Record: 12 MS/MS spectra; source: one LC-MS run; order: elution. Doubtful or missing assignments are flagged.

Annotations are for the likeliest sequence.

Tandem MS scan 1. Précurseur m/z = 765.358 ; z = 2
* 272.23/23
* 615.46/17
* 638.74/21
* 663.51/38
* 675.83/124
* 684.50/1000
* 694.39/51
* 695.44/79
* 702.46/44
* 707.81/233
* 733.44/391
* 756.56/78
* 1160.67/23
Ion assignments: 272.23 = y2+, 615.46 = y6+, 1160.67 = b9-H3PO4+, 756.56 = precursor-H2O++
Candidates, best first:
1. [+229.1629]-RM[+15.9949]NS[+79.9663]TGGQTPR, probability 25%
2. [+229.1629]-RM[+15.9949]NSTGGQT[+79.9663]PR, probability 25%
3. [+229.1629]-RM[+15.9949]NST[+79.9663]GGQTPR, probability 10%
4. other, probability 40%
Too few site-determining ions to place the modification firmly.

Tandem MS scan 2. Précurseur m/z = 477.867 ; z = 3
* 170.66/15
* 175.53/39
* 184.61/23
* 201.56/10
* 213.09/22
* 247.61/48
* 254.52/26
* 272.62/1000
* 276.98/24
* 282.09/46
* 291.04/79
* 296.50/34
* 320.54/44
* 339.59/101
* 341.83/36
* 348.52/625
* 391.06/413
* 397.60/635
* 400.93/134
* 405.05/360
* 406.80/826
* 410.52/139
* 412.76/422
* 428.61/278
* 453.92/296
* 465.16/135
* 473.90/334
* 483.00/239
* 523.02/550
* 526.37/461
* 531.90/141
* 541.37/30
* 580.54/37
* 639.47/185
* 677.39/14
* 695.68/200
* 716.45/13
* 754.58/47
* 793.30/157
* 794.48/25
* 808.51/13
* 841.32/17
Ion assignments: 272.62 = y2+, 526.37 = y4+, 639.47 = y5+, 320.54 = y5++, 754.58 = y6+, 184.61 = b1++, 213.09 = b2++, 296.50 = b3++, 793.30 = b5+, 397.60 = b5++, 453.92 = b6++, 541.37 = y5-H3PO4+, 247.61 = b3-H3PO4++, 291.04 = b4-H3PO4++, 348.52 = b5-H3PO4++, 808.51 = b6-H3PO4+, 405.05 = b6-H3PO4++, 531.90 = b8-H3PO4++, 339.59 = b4++ or a1+, 794.48 = b5+ iso1
Candidates, best first:
1. [+229.1629]-HGS[+79.9663]SDISS[+79.9663]PR, probability 85%
2. [+229.1629]-HGSS[+79.9663]DISS[+79.9663]PR, probability 10%
Too few site-determining ions to place the modification firmly.

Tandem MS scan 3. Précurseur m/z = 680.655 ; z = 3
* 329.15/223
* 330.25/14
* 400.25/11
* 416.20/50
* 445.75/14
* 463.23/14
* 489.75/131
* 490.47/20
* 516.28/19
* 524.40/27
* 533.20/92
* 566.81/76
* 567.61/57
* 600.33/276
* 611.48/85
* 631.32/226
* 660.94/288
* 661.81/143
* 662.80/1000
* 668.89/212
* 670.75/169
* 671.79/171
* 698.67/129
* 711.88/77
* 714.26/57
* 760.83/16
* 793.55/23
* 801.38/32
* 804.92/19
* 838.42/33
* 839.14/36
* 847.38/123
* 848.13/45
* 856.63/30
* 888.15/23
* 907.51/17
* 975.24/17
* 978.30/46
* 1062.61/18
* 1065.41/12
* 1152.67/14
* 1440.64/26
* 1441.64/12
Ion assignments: 329.15 = y3+, 416.20 = y4+, 600.33 = y6+, 714.26 = y7+, 801.38 = y8+, 793.55 = b5+, 907.51 = b6+, 978.30 = b7+, 489.75 = b7++, 533.20 = b8++, 1440.64 = b12+, 856.63 = b15++, 611.48 = b10-H2O++, 711.88 = b12-H2O++, 847.38 = b15-H2O++, 1441.64 = b12+ iso1
Candidates, best first:
1. [+229.1629]-M[+15.9949]ETVSNASSSSNPSSPGR, probability 99%

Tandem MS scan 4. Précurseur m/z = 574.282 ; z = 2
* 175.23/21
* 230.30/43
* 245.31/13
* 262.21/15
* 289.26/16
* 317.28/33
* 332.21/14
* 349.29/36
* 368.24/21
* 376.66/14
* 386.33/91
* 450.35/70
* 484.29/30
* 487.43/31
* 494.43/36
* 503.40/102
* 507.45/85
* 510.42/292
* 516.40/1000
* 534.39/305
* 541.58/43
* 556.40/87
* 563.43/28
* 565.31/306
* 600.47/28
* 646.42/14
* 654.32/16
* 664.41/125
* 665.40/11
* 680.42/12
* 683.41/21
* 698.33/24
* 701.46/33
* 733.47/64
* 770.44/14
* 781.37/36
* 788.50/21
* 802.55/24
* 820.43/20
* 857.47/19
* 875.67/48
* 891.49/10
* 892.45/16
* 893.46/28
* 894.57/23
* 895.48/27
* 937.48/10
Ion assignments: 175.23 = y1+, 262.21 = y2+, 349.29 = y3+, 450.35 = y4+, 563.43 = y5+, 664.41 = y6+, 317.28 = b1+, 484.29 = b2+, 698.33 = b4+, 646.42 = y6-H2O+, 733.47 = y7-H3PO4+, 386.33 = b2-H3PO4+, 487.43 = b3-H3PO4+, 600.47 = b4-H3PO4+, 680.42 = b4-H2O+, 701.46 = b5-H3PO4+, 781.37 = b5-H2O+, 788.50 = b6-H3PO4+, 875.67 = b7-H3PO4+, 289.26 = a1+, 565.31 = precursor-H2O++, 665.40 = y6+ iso1
Candidates, best first:
1. [+229.1629]-SS[+79.9663]TLTSSR, probability 95%

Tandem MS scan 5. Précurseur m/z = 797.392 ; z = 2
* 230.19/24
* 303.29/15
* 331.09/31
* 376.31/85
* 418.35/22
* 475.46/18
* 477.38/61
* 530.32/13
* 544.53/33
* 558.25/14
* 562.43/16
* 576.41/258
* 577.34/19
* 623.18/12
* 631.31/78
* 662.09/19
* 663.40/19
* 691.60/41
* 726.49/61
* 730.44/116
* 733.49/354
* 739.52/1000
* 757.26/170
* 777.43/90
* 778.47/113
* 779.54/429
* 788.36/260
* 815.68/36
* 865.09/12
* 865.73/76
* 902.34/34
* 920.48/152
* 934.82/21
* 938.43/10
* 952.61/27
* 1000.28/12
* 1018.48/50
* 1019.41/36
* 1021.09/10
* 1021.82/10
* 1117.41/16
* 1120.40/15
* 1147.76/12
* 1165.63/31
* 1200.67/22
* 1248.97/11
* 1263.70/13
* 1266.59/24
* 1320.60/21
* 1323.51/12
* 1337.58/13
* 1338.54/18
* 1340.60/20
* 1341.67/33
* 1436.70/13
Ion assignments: 376.31 = y1+, 477.38 = y2+, 576.41 = y3+, 691.60 = y4+, 778.47 = y5+, 418.35 = b2+, 1018.48 = b8+, 1165.63 = y10-H3PO4+, 544.53 = b4-H2O+, 631.31 = b5-H3PO4+, 920.48 = b8-H3PO4+, 1200.67 = b10-H2O+, 303.29 = a1+, 577.34 = y3+ iso1
Candidates, best first:
1. [+229.1629]-TSGSS[+79.9663]SSDVTK[+229.1629], probability 55%
2. [+229.1629]-TSGS[+79.9663]SSSDVTK[+229.1629], probability 40%
Too few site-determining ions to place the modification firmly.

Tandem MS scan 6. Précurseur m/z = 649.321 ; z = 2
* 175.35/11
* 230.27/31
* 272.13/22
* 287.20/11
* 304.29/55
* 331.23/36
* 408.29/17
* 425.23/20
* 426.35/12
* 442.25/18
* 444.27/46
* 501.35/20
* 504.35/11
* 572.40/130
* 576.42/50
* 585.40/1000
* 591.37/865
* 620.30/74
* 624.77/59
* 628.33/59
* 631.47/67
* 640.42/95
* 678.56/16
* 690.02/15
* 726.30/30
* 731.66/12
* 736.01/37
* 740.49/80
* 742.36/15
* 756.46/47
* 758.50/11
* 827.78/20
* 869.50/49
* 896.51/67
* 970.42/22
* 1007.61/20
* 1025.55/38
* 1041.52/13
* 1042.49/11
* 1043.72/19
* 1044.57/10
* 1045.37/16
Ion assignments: 304.29 = y2+, 726.30 = y6+, 331.23 = b1+, 444.27 = b2+, 501.35 = b3+, 572.40 = b4+, 740.49 = b6+, 628.33 = y6-H3PO4+, 756.46 = y8-H3PO4+, 869.50 = y9-H3PO4+, 896.51 = b8-H3PO4+, 1025.55 = b9-H3PO4+, 640.42 = precursor-H2O++
Candidates, best first:
1. [+229.1629]-TLGAPASS[+79.9663]ER, probability 85%
2. [+229.1629]-TLGAPAS[+79.9663]SER, probability 10%
Too few site-determining ions to place the modification firmly.

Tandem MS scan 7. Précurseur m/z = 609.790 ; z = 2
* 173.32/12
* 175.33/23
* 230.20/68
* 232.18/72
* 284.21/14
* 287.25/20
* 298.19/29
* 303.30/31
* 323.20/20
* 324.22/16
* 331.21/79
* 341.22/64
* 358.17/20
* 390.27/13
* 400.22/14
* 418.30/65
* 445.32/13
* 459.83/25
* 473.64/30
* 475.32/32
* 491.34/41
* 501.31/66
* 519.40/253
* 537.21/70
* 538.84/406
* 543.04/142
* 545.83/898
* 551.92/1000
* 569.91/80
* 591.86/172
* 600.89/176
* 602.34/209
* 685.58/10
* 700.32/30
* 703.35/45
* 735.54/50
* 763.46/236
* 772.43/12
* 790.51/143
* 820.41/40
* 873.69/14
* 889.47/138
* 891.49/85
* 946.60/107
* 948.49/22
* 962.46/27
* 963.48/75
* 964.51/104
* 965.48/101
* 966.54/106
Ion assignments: 175.33 = y1+, 232.18 = y2+, 700.32 = y6+, 331.21 = b1+, 418.30 = b2+, 519.40 = b3+, 763.46 = b5+, 820.41 = b6+, 358.17 = y4-H3PO4+, 602.34 = y6-H3PO4+, 703.35 = y7-H3PO4+, 790.51 = y8-H3PO4+, 501.31 = b3-H2O+, 889.47 = b7-H3PO4+, 946.60 = b8-H3PO4+, 303.30 = a1+, 390.27 = a2+, 491.34 = a3+, 735.54 = a5+, 600.89 = precursor-H2O++
Candidates, best first:
1. [+229.1629]-TSTPFGS[+79.9663]GR, probability 99%

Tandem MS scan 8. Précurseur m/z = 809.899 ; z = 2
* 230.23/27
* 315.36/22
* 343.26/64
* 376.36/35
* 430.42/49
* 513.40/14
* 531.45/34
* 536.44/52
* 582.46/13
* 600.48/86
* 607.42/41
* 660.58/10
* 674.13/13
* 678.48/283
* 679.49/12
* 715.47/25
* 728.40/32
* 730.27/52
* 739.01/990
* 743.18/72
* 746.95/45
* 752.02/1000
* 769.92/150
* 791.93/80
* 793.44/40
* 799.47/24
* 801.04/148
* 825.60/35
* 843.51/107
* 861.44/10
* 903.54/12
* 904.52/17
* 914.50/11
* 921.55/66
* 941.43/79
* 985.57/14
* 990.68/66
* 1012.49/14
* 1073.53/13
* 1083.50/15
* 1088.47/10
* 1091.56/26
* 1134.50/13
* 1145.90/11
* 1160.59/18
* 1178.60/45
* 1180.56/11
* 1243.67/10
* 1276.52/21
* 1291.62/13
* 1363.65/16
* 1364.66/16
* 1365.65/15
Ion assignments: 376.36 = y1+, 536.44 = y2+, 607.42 = y3+, 678.48 = y4+, 793.44 = y5+, 921.55 = y6+, 1276.52 = y9+, 343.26 = b1+, 430.42 = b2+, 531.45 = b3+, 941.43 = b6+, 1012.49 = b7+, 903.54 = y6-H2O+, 990.68 = y7-H3PO4+, 1091.56 = y8-H3PO4+, 1178.60 = y9-H3PO4+, 513.40 = b3-H2O+, 600.48 = b4-H3PO4+, 728.40 = b5-H3PO4+, 843.51 = b6-H3PO4+, 914.50 = b7-H3PO4+, 985.57 = b8-H3PO4+, 315.36 = a1+, 801.04 = precursor-H2O++, 679.49 = y4+ iso1
Candidates, best first:
1. [+229.1629]-LSTS[+79.9663]QDAAC[+57.0215]K[+229.1629], probability 99%

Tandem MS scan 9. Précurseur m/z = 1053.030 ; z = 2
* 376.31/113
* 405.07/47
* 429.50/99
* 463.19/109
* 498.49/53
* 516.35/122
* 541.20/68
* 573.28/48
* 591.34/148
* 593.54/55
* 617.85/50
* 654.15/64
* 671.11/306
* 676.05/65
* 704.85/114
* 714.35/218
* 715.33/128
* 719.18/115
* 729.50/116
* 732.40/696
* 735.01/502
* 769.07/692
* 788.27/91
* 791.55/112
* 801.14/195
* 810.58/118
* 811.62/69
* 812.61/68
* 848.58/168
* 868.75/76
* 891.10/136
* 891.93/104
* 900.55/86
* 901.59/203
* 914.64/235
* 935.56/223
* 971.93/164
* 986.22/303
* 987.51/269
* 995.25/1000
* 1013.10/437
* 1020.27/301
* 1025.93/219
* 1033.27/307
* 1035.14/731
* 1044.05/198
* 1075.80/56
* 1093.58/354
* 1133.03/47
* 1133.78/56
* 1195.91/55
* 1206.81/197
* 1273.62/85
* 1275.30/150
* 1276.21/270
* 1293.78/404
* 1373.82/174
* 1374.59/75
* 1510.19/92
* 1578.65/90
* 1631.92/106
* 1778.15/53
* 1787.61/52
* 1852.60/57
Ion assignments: 376.31 = y1+, 463.19 = y2+, 591.34 = y3+, 791.55 = y5+, 848.58 = y6+, 935.56 = y7+, 1093.58 = y9+, 1206.81 = y10+, 1373.82 = y11+, 429.50 = b2+, 516.35 = b3+, 732.40 = b5+, 573.28 = y3-H2O+, 1075.80 = y9-H2O+, 498.49 = b3-H2O+, 714.35 = b5-H2O+, 914.64 = b7-H3PO4+, 1631.92 = b15-H3PO4+, 1044.05 = precursor-H2O++
Candidates, best first:
1. [+229.1629]-AQSTDS[+79.9663]LGTSGSLQSK[+229.1629], probability 90%
2. [+229.1629]-AQS[+79.9663]TDSLGTSGSLQSK[+229.1629], probability 5%
Too few site-determining ions to place the modification firmly.

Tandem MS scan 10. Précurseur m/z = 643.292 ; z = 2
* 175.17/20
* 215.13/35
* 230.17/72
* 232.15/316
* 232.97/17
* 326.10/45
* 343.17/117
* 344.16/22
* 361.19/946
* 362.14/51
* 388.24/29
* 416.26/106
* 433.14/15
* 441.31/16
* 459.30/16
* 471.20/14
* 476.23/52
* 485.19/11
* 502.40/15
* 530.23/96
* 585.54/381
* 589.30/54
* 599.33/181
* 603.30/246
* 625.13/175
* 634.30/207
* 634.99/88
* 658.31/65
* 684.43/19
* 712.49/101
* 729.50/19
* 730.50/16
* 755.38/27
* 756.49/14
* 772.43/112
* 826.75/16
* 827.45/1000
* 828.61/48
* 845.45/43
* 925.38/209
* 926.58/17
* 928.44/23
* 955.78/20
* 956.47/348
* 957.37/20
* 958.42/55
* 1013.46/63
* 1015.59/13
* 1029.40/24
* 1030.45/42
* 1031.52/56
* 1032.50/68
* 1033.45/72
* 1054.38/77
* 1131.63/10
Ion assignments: 175.17 = y1+, 232.15 = y2+, 361.19 = y3+, 476.23 = y4+, 589.30 = y5+, 416.26 = b1+, 530.23 = b2+, 925.38 = b5+, 1054.38 = b6+, 215.13 = y2-NH3+, 343.17 = y3-H2O+, 658.31 = y6-H3PO4+, 772.43 = y7-H3PO4+, 599.33 = b3-H3PO4+, 712.49 = b4-H3PO4+, 827.45 = b5-H3PO4+, 956.47 = b6-H3PO4+, 1013.46 = b7-H3PO4+, 388.24 = a1+, 634.30 = precursor-H2O++, 362.14 = y3+ iso1, 828.61 = b5-H3PO4+ iso1, 926.58 = b5+ iso1, 957.37 = b6-H3PO4+ iso1
Candidates, best first:
1. [+229.1629]-WNS[+79.9663]LDEGR, probability 99%

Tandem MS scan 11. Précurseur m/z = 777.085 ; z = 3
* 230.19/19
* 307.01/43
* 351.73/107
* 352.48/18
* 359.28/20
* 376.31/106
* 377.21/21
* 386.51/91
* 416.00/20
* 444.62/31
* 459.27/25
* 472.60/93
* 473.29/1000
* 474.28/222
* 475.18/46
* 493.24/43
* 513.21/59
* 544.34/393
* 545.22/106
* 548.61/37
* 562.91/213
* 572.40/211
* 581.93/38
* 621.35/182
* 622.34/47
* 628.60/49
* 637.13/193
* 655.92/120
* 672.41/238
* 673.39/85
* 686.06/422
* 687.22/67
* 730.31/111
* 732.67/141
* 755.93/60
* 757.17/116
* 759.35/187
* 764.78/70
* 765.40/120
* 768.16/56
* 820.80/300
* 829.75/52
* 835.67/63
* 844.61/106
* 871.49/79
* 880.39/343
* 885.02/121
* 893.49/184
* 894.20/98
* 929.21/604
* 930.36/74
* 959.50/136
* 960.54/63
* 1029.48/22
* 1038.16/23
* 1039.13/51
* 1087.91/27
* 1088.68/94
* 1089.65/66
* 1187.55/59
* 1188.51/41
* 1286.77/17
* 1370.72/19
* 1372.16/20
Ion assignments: 376.31 = y1+, 473.29 = y2+, 544.34 = y3+, 672.41 = y4+, 959.50 = y6+, 1088.68 = y7+, 1187.55 = y8+, 1286.77 = y9+, 351.73 = b2++, 621.35 = b7++, 1370.72 = b8+, 686.06 = b8++, 893.49 = b11++, 929.21 = b12++, 765.40 = y12-H3PO4++, 386.51 = b3-H3PO4++, 572.40 = b7-H3PO4++, 637.13 = b8-H3PO4++, 844.61 = b11-H3PO4++, 880.39 = b12-H3PO4++, 377.21 = y1+ iso1, 474.28 = y2+ iso1, 545.22 = y3+ iso1, 673.39 = y4+ iso1, 960.54 = y6+ iso1, 1089.65 = y7+ iso1, 1188.51 = y8+ iso1
Candidates, best first:
1. [+229.1629]-K[+229.1629]DS[+79.9663]SSVVEWTQAPK[+229.1629], probability 35%
2. [+229.1629]-K[+229.1629]DSSS[+79.9663]VVEWTQAPK[+229.1629], probability 35%
3. [+229.1629]-K[+229.1629]DSS[+79.9663]SVVEWTQAPK[+229.1629], probability 30%
Too few site-determining ions to place the modification firmly.

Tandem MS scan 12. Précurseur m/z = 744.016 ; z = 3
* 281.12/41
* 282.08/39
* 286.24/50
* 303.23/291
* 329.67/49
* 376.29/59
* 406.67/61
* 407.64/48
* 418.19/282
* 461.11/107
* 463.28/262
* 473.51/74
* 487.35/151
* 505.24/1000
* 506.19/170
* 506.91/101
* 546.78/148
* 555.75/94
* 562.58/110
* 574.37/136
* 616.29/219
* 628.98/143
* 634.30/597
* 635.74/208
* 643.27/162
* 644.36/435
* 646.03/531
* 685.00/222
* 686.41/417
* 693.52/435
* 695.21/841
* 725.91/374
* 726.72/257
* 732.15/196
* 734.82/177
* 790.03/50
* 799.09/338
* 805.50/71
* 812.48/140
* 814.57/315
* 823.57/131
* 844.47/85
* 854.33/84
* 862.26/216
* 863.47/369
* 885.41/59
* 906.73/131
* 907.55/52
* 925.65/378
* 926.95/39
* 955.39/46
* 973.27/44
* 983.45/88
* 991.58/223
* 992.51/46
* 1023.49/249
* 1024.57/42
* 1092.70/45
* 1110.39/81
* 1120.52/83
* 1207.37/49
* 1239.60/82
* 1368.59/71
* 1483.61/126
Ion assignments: 303.23 = y2+, 418.19 = y3+, 505.24 = y4+, 634.30 = y5+, 862.26 = y7+, 1120.52 = y9+, 1207.37 = y10+, 644.36 = b4+, 1023.49 = b7+, 555.75 = b8++, 1239.60 = b9+, 1368.59 = b10+, 685.00 = b10++, 1483.61 = b11+, 799.09 = b12++, 863.47 = b13++, 906.73 = b14++, 286.24 = y2-NH3+, 616.29 = y5-H2O+, 844.47 = y7-H2O+, 695.21 = y12-H3PO4++, 812.48 = b6-H3PO4+, 925.65 = b7-H3PO4+, 463.28 = b7-H3PO4++, 506.91 = b8-H3PO4++, 546.78 = b8-H2O++, 635.74 = b10-H3PO4++, 693.52 = b11-H3PO4++, 790.03 = b12-H2O++, 814.57 = b13-H3PO4++, 854.33 = b13-H2O++, 955.39 = b15-H2O++, 487.35 = y8-H2O++ or y4-H2O+, 506.19 = y4+ iso1, 1024.57 = b7+ iso1
Candidates, best first:
1. [+229.1629]-VDSLVS[+79.9663]LSEEDLESDQR, probability 65%
2. [+229.1629]-VDS[+79.9663]LVSLSEEDLESDQR, probability 35%
Too few site-determining ions to place the modification firmly.

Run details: Taxonomy: Homo sapiens. The study asks which protein expression and phosphorylation changes follow microtubule depolymerization by vincristine in G1-phase primary acute lymphoblastic leukemia cells. Elutriated G1 cells were treated with vehicle or vincristine for 12 h, with or without palbociclib pretreatment to block death induction, in biological triplicate and measured by TMT-multiplexed phosphoproteomics and total proteomics. Recorded for this sample: strain: ALL-5 primary acute lymphoblastic leukemia cells; material: cells (G1 phase, elutriated); health: acute lymphoblastic leukemia; medium: Iscove's Modified Dulbecco's Medium with supplements; extract: phosphopeptide enriched (TiO2 and Fe-NTA). Proteolysis: trypsin. Mass spectrometer: Orbitrap Fusion Lumos. Low-resolution MS/MS; allow 0.5 m/z on fragment masses.